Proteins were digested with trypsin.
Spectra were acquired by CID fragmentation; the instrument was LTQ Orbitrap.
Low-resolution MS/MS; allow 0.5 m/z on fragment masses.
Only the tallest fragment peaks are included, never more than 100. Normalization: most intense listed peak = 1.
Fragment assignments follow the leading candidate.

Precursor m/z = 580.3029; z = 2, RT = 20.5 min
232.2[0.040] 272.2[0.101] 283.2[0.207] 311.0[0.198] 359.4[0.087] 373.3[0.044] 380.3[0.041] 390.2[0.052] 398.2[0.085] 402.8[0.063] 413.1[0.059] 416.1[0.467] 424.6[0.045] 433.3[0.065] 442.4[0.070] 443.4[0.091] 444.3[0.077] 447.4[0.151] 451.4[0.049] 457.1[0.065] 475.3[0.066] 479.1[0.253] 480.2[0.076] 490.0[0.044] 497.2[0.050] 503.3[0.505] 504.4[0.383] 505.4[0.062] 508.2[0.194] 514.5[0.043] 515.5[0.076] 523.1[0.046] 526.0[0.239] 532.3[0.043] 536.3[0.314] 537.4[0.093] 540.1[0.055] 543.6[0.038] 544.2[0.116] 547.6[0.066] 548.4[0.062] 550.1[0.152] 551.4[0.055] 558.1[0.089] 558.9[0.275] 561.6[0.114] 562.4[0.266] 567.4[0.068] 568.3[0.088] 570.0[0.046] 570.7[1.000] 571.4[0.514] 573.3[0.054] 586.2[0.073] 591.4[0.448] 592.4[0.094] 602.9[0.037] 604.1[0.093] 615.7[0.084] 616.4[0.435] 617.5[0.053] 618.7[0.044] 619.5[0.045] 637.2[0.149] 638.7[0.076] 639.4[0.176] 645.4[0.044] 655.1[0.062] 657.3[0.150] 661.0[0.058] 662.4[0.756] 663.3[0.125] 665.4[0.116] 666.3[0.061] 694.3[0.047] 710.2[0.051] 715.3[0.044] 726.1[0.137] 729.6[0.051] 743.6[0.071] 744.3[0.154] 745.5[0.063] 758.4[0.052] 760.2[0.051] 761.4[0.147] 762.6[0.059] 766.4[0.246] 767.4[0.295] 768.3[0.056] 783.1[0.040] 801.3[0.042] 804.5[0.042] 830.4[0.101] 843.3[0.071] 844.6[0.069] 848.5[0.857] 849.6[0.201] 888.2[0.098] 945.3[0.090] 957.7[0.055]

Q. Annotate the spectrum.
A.
y2: 272.2
y3: 359.4
y4-H2O: 398.2
b4-H2O: 413.1
y4: 416.1
y5: 503.3
b5: 544.2
prec-H2O++: 571.4
y6: 616.4
y6 isotope: 617.5
b6-H2O: 639.4
b6: 657.3
b7: 744.3
b8: 801.3
y8: 830.4
b9: 888.2

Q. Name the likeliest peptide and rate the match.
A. EAETLISGSPR
Posterior probability: 99%